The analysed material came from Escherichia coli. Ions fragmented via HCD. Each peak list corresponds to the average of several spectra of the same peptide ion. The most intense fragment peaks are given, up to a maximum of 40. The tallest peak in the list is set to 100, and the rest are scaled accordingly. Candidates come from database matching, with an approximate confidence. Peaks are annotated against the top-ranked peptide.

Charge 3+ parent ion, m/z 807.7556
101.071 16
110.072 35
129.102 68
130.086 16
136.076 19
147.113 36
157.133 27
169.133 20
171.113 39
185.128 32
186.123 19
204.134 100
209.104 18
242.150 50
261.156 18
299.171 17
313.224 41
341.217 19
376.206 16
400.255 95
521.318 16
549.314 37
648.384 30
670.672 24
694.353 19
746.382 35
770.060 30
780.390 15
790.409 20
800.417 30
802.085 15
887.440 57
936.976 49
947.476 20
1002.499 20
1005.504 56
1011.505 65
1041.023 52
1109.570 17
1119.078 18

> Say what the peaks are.
147.11: y1 | 204.13: y2 | 400.26: y4 | 887.44: y15^2 | 936.98: y16^2 | 1005.50: y17^2 | 1041.02: y18^2 | 1119.08: y20^2 | 746.38: y20^3 | 770.06: y21^3 | 185.13: b2 | 242.15: b3 | 341.22: b4 | 549.31: b6 | 648.38: b7 | 947.48: b17^2 | 1011.51: b18^2 | 1109.57: b20^2 | 129.10: y1-H2O | 130.09: y1-NH3 | 186.12: y2-H2O | 1002.50: b18-H2O^2 | 157.13: a2 | 313.22: a4 | 521.32: a6 | 802.09: p-NH3^3 | 171.11: internal VA | 209.10: internal AH | 299.17: internal AGVA | 101.07: immonium Q | 110.07: immonium H

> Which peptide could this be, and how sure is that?
LAGVAHVTISQWERDETQPVGK, 0.99